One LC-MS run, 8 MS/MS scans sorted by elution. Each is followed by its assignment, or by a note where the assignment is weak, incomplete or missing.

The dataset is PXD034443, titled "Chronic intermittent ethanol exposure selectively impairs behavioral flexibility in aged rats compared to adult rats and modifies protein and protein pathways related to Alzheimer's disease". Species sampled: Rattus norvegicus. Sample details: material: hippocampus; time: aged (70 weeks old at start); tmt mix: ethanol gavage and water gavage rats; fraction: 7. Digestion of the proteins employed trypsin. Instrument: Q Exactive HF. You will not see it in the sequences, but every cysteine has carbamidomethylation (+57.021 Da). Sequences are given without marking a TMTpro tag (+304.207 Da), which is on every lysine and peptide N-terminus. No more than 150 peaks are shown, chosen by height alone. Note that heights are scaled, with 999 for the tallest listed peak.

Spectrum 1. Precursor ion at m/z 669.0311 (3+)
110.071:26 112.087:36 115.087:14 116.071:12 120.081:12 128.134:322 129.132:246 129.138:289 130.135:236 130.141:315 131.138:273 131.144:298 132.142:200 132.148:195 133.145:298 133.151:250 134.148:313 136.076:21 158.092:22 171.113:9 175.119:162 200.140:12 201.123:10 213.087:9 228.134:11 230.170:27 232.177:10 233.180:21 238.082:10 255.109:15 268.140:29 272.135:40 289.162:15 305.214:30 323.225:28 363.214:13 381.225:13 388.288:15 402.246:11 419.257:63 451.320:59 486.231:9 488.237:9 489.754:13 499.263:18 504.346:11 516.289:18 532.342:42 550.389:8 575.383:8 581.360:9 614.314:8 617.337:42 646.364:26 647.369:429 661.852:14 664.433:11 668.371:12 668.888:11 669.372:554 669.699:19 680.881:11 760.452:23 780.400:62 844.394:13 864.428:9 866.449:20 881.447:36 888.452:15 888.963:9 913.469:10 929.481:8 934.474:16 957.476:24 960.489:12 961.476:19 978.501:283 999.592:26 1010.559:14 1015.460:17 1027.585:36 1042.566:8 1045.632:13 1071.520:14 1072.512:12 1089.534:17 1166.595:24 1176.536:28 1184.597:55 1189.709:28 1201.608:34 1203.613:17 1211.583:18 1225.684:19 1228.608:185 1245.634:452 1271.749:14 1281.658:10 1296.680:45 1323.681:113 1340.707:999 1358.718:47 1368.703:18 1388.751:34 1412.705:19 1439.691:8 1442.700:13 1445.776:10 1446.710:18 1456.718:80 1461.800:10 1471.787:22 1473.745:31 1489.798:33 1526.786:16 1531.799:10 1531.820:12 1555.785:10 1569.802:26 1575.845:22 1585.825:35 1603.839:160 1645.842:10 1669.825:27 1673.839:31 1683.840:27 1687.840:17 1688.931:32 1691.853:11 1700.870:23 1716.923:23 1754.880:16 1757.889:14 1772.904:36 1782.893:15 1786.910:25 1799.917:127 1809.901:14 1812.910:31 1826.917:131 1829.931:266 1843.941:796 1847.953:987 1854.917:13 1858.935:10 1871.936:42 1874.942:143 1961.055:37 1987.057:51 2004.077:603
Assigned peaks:
- imm(R-NH3), 112.09
- reporter, 128.13
- reporter, 129.13
- reporter, 129.14
- reporter, 130.14
- reporter, 130.14
- reporter, 131.14
- reporter, 131.14
- reporter, 132.14
- reporter, 132.15
- reporter, 133.15
- reporter, 133.15
- reporter, 134.15
- imm(Y), 136.08
- y(1)-NH3, 158.09
- y(1), 175.12
- internal NL-CO, 200.14
- internal NL, 228.13
- internal E[-18.0106]R, 268.14
- y(2)-NH3, 272.14
- y(2), 289.16
- intact tag, 305.21
- internal IE[-18.0106]R-H2O, 363.21
- internal IE[-18.0106]R, 381.23
- y(3), 402.25
- b(1), 419.26
- y(8) 2+, 489.75
- y(4)-NH3, 499.26
- a(2), 504.35
- y(4), 516.29
- b(2), 532.34
- y(10)-H2O 2+, 614.31
- y(5), 617.34
- b(3), 647.37
- b(4), 760.45
- y(6), 780.40
- y(7)-NH3, 864.43
- y(7), 881.45
- y(8)-H2O, 960.49
- y(8)-NH3, 961.48
- y(8), 978.50
- a(6), 999.59
- b(6)-NH3, 1010.56
- b(6), 1027.59
- b(8), 1225.68
- y(10)-NH3, 1228.61
- y(10), 1245.63
- y(11)-H2O, 1340.71
- y(11), 1358.72
- b(9), 1388.75
- y(12)-NH3, 1456.72
- a(10), 1461.80
- b(10)-H2O, 1471.79
- y(12), 1473.75
- b(10), 1489.80
- y(13)-NH3, 1569.80
- a(11), 1575.85
- b(11)-H2O, 1585.83
- b(11), 1603.84
- a(12), 1688.93
- b(12), 1716.92
Candidates, best first:
#1 NLDIE[-18.0106]RPTYTNLNR (85%)

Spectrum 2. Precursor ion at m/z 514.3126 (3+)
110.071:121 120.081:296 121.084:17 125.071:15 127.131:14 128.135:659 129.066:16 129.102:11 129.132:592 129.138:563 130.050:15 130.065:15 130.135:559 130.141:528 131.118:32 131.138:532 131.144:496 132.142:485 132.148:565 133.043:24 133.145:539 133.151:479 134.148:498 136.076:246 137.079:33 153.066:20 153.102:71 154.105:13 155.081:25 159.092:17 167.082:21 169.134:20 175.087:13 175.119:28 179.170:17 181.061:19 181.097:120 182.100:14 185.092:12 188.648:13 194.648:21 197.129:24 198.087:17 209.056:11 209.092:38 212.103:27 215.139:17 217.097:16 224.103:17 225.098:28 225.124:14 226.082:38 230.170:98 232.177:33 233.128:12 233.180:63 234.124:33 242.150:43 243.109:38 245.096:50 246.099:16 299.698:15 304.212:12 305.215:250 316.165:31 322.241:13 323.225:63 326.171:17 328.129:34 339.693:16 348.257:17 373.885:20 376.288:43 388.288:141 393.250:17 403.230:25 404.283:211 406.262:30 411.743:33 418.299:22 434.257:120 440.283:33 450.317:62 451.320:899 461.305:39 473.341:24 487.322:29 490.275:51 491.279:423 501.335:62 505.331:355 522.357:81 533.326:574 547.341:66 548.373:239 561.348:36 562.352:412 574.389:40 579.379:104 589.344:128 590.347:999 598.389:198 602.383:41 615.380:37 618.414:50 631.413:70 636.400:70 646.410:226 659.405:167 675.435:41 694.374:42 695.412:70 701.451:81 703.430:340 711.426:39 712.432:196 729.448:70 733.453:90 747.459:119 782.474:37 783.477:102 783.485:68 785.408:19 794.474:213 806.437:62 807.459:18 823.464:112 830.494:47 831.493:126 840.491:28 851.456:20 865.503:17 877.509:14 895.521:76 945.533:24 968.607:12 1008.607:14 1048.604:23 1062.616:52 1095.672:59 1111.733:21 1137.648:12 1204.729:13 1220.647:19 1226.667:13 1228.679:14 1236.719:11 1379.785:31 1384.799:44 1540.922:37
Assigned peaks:
- reporter, 127.13
- reporter, 128.14
- reporter, 129.13
- reporter, 129.14
- reporter, 130.14
- reporter, 130.14
- reporter, 131.14
- reporter, 131.14
- reporter, 132.14
- reporter, 132.15
- reporter, 133.15
- reporter, 133.15
- reporter, 134.15
- imm(Y), 136.08
- imm(Y) M+1, 137.08
- intact tag, 305.22
- a(1), 376.29
- b(1), 404.28
- y(1), 451.32
- a(2), 505.33
- b(2), 533.33
- y(2), 548.37
- a(3), 618.41
- y(3), 631.41
- b(3), 646.41
- b(4)-H2O, 729.45
- b(4), 747.46
- y(4), 794.47
- y(5)-H2O, 877.51
- y(5), 895.52
- y(6), 1008.61
- y(7), 1137.65
- precursor, 1540.92
Candidates, best first:
#1 VEITYT[-18.0106]PK (90%)

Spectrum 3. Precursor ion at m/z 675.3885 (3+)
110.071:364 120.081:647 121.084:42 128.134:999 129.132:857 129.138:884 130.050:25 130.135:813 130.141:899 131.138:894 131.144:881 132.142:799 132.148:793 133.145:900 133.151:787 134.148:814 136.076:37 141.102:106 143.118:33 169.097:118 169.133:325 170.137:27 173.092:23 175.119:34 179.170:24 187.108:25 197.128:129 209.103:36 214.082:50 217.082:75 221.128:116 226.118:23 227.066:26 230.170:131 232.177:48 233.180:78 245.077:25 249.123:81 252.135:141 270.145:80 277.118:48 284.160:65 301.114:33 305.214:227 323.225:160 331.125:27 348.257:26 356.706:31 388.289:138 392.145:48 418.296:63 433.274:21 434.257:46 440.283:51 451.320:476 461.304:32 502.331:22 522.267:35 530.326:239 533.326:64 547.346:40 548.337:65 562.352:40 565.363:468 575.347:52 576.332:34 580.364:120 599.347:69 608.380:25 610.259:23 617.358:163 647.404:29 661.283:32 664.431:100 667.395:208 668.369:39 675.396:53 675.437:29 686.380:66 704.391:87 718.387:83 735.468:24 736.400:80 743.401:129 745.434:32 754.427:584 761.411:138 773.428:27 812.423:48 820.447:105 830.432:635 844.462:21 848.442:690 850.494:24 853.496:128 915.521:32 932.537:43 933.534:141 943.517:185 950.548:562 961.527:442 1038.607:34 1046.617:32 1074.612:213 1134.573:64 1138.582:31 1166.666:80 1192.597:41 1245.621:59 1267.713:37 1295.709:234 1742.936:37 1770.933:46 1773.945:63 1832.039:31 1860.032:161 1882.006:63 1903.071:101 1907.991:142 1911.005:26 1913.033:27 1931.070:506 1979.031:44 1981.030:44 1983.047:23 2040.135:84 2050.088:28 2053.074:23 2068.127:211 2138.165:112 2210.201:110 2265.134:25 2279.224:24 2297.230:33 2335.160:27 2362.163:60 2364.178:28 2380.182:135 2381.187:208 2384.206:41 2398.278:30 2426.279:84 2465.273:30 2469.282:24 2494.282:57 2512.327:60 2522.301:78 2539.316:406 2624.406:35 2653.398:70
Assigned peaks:
- reporter, 128.13
- reporter, 129.13
- reporter, 129.14
- reporter, 130.14
- reporter, 130.14
- reporter, 131.14
- reporter, 131.14
- reporter, 132.14
- reporter, 132.15
- reporter, 133.15
- reporter, 133.15
- reporter, 134.15
- internal PVS, 284.16
- intact tag, 305.21
- y(1), 451.32
- a(2), 502.33
- b(2), 530.33
- y(2)-H2O, 562.35
- y(2), 580.36
- b(3)-H2O, 599.35
- b(3), 617.36
- y(3), 667.40
- b(4)-H2O, 686.38
- b(4), 704.39
- b(5)-H2O, 743.40
- y(4), 754.43
- b(5), 761.41
- a(6), 820.45
- b(6)-H2O, 830.43
- b(6), 848.44
- y(5), 853.50
- y(6)-H2O, 932.54
- a(7), 933.53
- b(7)-H2O, 943.52
- y(6), 950.55
- b(7), 961.53
- a(8), 1046.62
- b(8), 1074.61
Candidates, best first:
#1 PQSSGSLLPVSSEK (99%)

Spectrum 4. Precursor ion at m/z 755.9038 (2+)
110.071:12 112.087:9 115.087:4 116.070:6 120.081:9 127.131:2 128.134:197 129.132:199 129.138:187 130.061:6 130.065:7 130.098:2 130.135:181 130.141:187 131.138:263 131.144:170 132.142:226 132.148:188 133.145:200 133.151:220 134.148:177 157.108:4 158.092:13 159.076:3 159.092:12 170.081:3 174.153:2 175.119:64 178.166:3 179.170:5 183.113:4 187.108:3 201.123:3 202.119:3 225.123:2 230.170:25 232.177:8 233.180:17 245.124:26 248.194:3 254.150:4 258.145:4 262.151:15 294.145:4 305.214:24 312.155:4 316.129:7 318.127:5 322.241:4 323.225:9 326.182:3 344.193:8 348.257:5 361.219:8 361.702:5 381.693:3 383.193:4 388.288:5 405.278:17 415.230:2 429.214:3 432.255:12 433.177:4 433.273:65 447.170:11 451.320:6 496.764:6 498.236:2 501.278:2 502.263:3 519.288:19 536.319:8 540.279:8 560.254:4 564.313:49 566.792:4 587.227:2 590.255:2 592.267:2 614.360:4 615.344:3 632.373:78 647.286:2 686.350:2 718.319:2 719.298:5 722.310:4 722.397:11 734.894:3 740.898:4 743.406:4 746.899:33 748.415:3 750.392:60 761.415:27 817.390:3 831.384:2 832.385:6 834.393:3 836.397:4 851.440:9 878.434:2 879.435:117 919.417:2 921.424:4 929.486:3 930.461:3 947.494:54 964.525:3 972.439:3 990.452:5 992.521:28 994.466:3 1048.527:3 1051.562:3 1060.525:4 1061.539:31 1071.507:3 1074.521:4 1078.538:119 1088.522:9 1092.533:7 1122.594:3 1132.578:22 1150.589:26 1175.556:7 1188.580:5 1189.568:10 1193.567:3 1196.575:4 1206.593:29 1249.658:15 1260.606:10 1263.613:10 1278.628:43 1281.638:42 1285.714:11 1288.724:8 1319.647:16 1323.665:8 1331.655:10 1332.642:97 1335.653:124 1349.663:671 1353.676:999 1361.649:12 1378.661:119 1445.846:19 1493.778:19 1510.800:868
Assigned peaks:
- imm(R-NH3), 112.09
- reporter, 127.13
- reporter, 128.13
- reporter, 129.13
- reporter, 129.14
- reporter, 130.14
- reporter, 130.14
- reporter, 131.14
- reporter, 131.14
- reporter, 132.14
- reporter, 132.15
- reporter, 133.15
- reporter, 133.15
- reporter, 134.15
- y(1)-H2O, 157.11
- y(1)-NH3, 158.09
- imm(W), 159.09
- y(1), 175.12
- y(2)-NH3, 245.12
- internal SAV, 258.15
- y(2), 262.15
- intact tag, 305.21
- y(3)-NH3, 344.19
- y(3), 361.22
- a(1), 405.28
- y(4)-NH3, 415.23
- internal WEL, 429.21
- y(4), 432.26
- b(1), 433.27
- internal MWE, 447.17
- y(5)-H2O, 501.28
- y(5)-NH3, 502.26
- y(5), 519.29
- a(2), 536.32
- internal MWEL, 560.25
- b(2), 564.31
- y(6)-H2O, 614.36
- y(6)-NH3, 615.34
- y(6), 632.37
- a(3), 722.40
- y(7)-H2O, 743.41
- precursor-H2O 2+, 746.90
- b(3), 750.39
- y(7), 761.42
- a(4), 851.44
- b(4), 879.44
- y(8)-H2O, 929.49
- y(8)-NH3, 930.46
- y(8), 947.49
- a(5), 964.53
- b(5), 992.52
- y(9)-H2O, 1060.53
- b(6)-H2O, 1061.54
- y(9), 1078.54
- a(7), 1122.59
- b(7)-H2O, 1132.58
- b(7), 1150.59
- b(8), 1249.66
- precursor, 1510.80
Candidates, best first:
#1 QMWELSAVSR (99%)

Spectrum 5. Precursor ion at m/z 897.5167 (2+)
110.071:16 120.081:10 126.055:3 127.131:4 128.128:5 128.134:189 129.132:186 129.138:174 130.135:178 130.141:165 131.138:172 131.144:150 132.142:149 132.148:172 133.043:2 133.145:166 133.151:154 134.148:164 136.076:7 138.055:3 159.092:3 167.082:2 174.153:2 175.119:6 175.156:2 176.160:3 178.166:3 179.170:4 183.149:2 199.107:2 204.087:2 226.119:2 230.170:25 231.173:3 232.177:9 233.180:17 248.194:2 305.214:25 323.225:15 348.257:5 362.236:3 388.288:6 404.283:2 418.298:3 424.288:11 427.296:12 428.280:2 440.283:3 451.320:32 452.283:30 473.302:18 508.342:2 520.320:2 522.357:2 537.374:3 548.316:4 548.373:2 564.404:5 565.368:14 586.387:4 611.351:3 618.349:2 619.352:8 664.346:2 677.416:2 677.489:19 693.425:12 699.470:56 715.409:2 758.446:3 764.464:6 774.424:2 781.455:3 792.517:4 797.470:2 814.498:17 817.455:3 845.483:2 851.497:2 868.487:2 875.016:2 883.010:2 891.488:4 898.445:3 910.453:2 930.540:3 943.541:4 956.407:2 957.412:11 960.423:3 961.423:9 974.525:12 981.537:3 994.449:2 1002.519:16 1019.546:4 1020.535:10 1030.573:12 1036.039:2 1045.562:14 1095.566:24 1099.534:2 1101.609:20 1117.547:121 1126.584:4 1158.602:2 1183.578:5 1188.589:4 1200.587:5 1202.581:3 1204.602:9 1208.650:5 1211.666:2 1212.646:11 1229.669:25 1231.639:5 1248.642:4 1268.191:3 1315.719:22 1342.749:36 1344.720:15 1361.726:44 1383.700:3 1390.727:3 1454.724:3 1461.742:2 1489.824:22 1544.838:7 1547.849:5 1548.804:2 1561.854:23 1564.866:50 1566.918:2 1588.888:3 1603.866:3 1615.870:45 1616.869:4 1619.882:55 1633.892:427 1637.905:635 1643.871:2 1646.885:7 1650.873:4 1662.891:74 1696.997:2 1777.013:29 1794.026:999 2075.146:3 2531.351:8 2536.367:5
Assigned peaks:
- imm(F), 120.08
- reporter, 127.13
- reporter, 128.13
- reporter, 128.13
- reporter, 129.13
- reporter, 129.14
- reporter, 130.14
- reporter, 130.14
- reporter, 131.14
- reporter, 131.14
- reporter, 132.14
- reporter, 132.15
- reporter, 133.15
- reporter, 133.15
- reporter, 134.15
- intact tag, 305.21
- a(1), 424.29
- y(1), 451.32
- b(1), 452.28
- a(2), 537.37
- y(2), 564.40
- b(2), 565.37
- y(3), 677.49
- b(3), 693.43
- b(4), 764.46
- y(4), 792.52
- b(5), 851.50
- y(5), 943.54
- a(6), 974.53
- b(6), 1002.52
- y(6), 1030.57
- b(7)-H2O, 1099.53
- y(7), 1101.61
- b(7), 1117.55
- y(8)-H2O, 1211.67
- y(8)-NH3, 1212.65
- y(8), 1229.67
- y(9), 1342.75
- precursor, 1794.03
Candidates, best first:
#1 FIQASEDLLK plus a sodium ion in place of a proton (+21.982 Da), site not determined (40%)

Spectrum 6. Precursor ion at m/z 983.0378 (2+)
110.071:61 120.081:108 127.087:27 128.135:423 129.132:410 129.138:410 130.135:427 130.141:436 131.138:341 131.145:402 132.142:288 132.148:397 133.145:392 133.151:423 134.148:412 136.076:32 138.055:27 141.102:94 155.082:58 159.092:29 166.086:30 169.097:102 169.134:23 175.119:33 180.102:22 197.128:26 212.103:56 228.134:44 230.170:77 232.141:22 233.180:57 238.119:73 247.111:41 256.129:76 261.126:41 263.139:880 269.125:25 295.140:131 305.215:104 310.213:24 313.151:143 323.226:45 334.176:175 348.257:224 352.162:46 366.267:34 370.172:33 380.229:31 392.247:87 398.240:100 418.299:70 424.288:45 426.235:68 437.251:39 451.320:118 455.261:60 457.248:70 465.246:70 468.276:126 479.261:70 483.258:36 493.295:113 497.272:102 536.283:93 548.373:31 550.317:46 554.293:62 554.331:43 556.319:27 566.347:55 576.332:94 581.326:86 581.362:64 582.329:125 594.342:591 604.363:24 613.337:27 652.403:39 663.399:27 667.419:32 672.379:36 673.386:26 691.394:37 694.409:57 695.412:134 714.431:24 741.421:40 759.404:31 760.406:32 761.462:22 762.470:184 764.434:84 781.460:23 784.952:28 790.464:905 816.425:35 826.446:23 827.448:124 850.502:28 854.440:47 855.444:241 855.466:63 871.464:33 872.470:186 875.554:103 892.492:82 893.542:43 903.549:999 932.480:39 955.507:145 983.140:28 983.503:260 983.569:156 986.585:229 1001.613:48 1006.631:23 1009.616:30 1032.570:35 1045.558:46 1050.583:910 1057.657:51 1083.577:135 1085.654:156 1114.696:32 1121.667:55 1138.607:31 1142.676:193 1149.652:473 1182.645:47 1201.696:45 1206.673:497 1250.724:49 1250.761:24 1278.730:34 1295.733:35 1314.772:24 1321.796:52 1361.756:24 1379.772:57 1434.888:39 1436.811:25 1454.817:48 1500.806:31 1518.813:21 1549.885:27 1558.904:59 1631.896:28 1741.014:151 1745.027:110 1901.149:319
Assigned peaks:
- imm(F), 120.08
- internal GP-CO, 127.09
- reporter, 128.14
- reporter, 129.13
- reporter, 129.14
- reporter, 130.14
- reporter, 130.14
- reporter, 131.14
- reporter, 131.15
- reporter, 132.14
- reporter, 132.15
- reporter, 133.15
- reporter, 133.15
- reporter, 134.15
- internal AP-CO, 141.10
- internal GP, 155.08
- y(1), 166.09
- internal AP, 169.10
- internal PV-CO, 169.13
- internal PV, 197.13
- internal GPG, 212.10
- internal PGT-H2O, 238.12
- internal M[+15.9949]V, 247.11
- internal PGT, 256.13
- internal IM[+15.9949], 261.13
- y(2), 263.14
- intact tag, 305.22
- internal PVI, 310.21
- internal GPGT, 313.15
- y(3), 334.18
- b(1), 392.25
- internal PGTGI, 426.24
- internal PVIM[+15.9949], 457.25
- b(2), 493.30
- internal PGTGIA, 497.27
- internal PVIM[+15.9949]V, 556.32
- a(3), 566.35
- b(3)-H2O, 576.33
- b(3), 594.34
- internal PVIM[+15.9949]VG, 613.34
- a(4), 663.40
- b(4), 691.39
- y(8), 759.40
- a(5), 762.47
- b(5), 790.46
- y(9), 816.43
- a(6), 875.55
- b(6), 903.55
- b(7)-CH4SO, 986.59
- b(7)-H2O, 1032.57
- b(7), 1050.58
- b(8)-CH4SO, 1085.65
- b(9)-CH4SO, 1142.68
- b(8), 1149.65
- b(9), 1206.67
- b(13)-CH4SO, 1454.82
- b(13)-H2O, 1500.81
- b(13), 1518.81
- b(14), 1631.90
Candidates, best first:
#1 STTPVIM[+15.9949]VGPGTGIAPF (99%)

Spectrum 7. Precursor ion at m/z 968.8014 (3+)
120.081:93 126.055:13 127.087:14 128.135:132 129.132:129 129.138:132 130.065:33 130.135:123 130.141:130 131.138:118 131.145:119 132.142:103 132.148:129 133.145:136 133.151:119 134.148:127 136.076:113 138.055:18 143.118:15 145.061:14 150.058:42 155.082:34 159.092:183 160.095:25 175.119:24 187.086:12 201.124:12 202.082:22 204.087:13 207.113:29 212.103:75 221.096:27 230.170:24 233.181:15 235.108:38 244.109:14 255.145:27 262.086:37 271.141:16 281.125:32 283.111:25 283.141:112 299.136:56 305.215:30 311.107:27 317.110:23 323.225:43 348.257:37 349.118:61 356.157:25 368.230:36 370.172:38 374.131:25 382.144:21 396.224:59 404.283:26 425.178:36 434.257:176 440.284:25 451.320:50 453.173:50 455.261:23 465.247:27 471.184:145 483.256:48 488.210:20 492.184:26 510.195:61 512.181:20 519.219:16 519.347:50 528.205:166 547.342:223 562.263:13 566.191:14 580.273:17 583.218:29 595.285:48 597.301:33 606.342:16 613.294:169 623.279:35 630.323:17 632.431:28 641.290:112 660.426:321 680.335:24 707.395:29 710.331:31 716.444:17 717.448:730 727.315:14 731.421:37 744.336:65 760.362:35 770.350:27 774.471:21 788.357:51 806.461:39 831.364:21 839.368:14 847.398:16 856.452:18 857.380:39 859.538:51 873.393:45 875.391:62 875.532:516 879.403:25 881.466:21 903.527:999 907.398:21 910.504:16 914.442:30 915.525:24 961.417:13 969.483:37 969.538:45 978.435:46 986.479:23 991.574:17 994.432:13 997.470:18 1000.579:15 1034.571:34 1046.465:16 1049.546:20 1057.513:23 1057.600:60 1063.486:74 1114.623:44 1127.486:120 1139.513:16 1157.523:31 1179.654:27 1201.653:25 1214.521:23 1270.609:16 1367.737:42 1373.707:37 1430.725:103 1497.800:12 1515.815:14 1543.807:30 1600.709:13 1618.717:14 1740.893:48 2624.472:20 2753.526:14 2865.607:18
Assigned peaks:
- imm(F), 120.08
- internal PG-CO, 127.09
- reporter, 128.14
- reporter, 129.13
- reporter, 129.14
- reporter, 130.14
- reporter, 130.14
- reporter, 131.14
- reporter, 131.15
- reporter, 132.14
- reporter, 132.15
- reporter, 133.15
- reporter, 133.15
- reporter, 134.15
- imm(Y), 136.08
- internal GS, 145.06
- y(1), 150.06
- internal PG, 155.08
- imm(W), 159.09
- imm(W) M+1, 160.10
- internal IS, 201.12
- internal SN, 202.08
- internal FS-CO, 207.11
- internal PGG, 212.10
- y(2), 221.10
- internal FS, 235.11
- internal GW, 244.11
- internal NM[+15.9949], 262.09
- internal M[+15.9949]Y-CO, 283.11
- internal PGGA, 283.14
- internal PGGS, 299.14
- intact tag, 305.22
- internal M[+15.9949]Y, 311.11
- internal GSGD, 317.11
- internal SNM[+15.9949], 349.12
- internal PGGSG, 356.16
- internal M[+15.9949]YA, 382.14
- internal PGGAI, 396.22
- b(1), 434.26
- internal PGGSGD, 471.18
- internal PGGAIS, 483.26
- internal SNM[+15.9949]Y, 512.18
- a(2), 519.35
- b(2), 547.34
- a(3), 632.43
- b(3), 660.43
- b(4), 717.45
- a(5), 875.53
- b(5), 903.53
- b(6), 1000.58
- b(7), 1057.60
- y(11)-CH4SO, 1063.49
- b(8), 1114.62
- y(11), 1127.49
- b(9), 1201.65
- y(12), 1214.52
- b(11), 1373.71
- b(12), 1430.73
- a(13), 1515.82
- b(13), 1543.81
Candidates, best first:
#1 EIIGWPGGSGDGIFSPGGAISNM[+15.9949]YAM (50%)
#2 EIIGWPGGSGDGIFSP[+15.9949]GGAISNMYAM (45%)

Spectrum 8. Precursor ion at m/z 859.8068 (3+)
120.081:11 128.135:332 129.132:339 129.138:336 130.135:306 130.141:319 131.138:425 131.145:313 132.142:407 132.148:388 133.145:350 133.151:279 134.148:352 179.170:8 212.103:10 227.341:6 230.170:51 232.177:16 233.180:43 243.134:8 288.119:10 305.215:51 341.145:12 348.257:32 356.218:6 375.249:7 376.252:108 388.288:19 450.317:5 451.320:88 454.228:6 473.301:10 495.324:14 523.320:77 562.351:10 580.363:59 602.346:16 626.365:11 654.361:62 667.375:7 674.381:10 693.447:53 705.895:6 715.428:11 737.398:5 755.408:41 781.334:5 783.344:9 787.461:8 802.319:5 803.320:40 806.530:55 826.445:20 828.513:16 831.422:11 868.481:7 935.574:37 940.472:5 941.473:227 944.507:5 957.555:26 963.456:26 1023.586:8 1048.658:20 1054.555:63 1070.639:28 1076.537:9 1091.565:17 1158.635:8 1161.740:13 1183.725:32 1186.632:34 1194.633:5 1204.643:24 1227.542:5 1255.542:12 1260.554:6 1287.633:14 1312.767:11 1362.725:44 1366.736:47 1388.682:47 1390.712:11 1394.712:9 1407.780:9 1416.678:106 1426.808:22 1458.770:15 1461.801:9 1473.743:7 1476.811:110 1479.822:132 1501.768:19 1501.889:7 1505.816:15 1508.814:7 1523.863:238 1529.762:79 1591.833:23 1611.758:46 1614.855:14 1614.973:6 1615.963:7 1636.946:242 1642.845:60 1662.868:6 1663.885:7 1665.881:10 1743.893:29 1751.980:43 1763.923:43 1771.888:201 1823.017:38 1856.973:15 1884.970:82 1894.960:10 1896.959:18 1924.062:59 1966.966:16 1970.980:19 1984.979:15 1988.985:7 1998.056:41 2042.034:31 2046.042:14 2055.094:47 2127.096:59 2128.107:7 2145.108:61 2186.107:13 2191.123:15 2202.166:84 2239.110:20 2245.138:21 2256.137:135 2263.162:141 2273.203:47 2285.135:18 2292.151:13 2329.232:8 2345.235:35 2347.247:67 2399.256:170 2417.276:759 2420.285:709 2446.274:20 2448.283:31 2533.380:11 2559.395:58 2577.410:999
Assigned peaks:
- imm(F), 120.08
- reporter, 128.14
- reporter, 129.13
- reporter, 129.14
- reporter, 130.14
- reporter, 130.14
- reporter, 131.14
- reporter, 131.15
- reporter, 132.14
- reporter, 132.15
- reporter, 133.15
- reporter, 133.15
- reporter, 134.15
- internal TAD, 288.12
- intact tag, 305.22
- a(1), 348.26
- internal LIE, 356.22
- b(1), 376.25
- y(1), 451.32
- a(2), 495.32
- b(2), 523.32
- y(2)-H2O, 562.35
- y(2), 580.36
- a(3), 626.37
- b(3), 654.36
- y(3), 693.45
- b(4)-H2O, 737.40
- b(4), 755.41
- y(4), 806.53
- b(5), 826.45
- y(5), 935.57
- b(6), 941.47
- y(6), 1048.66
- b(7), 1054.56
- y(7), 1161.74
- y(8), 1312.77
- a(10), 1388.68
- b(10), 1416.68
- y(9), 1426.81
- a(11), 1501.77
- y(10), 1523.86
- b(11), 1529.76
- a(12), 1614.86
- y(11), 1636.95
- b(12), 1642.85
- a(13), 1743.89
- y(12), 1751.98
- b(13), 1771.89
- y(13), 1823.02
- a(14), 1856.97
- b(14), 1884.97
- y(14), 1924.06
- b(15), 1998.06
- y(15), 2055.09
- b(16), 2127.10
- b(16) M+1, 2128.11
- y(16), 2202.17
- precursor, 2577.41
Candidates, best first:
#1 AFMTADLPNELIELLEK + a sodium ion in place of a proton (+21.982 Da) (site open) (90%)